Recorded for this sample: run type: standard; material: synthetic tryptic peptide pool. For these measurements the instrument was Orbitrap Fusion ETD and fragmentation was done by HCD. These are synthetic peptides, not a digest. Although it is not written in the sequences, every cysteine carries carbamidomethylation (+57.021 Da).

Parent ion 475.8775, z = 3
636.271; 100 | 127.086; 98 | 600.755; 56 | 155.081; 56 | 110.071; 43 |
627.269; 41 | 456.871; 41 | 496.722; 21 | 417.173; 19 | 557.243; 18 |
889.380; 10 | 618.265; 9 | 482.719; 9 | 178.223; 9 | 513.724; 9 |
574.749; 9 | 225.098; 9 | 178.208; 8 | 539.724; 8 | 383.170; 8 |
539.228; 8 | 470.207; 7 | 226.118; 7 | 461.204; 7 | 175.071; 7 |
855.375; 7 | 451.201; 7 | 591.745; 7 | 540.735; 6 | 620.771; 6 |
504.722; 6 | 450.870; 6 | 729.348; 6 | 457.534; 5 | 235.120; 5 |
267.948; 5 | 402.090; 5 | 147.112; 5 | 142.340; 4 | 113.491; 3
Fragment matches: [(417.173, "y4"), (729.348, "y7 +QLA"), (889.380, "y8 +C"), (513.724, "y9^2 +H"), (557.243, "y10^2 +S"), (600.755, "y11^2 +S"), (636.271, "y12^2 +A"), (456.871, "y13^3 +P"), (155.081, "b2 +GP"), (226.118, "b3 +A"), (175.071, "y2-18"), (504.722, "y9-18^2"), (591.745, "y11-18^2"), (627.269, "y12-18^2"), (127.086, "a2"), (225.098, "SH internal"), (383.170, "ASSH internal"), (110.071, "immonium H")]
Match: GPASSHCQLAHSSS
Estimated confidence: high, 99%
Bonds covered: 8 of 13
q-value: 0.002
Peptide ends: one end was not made by the enzyme
Residues the ladder does not order: Q8-A10, H11-S14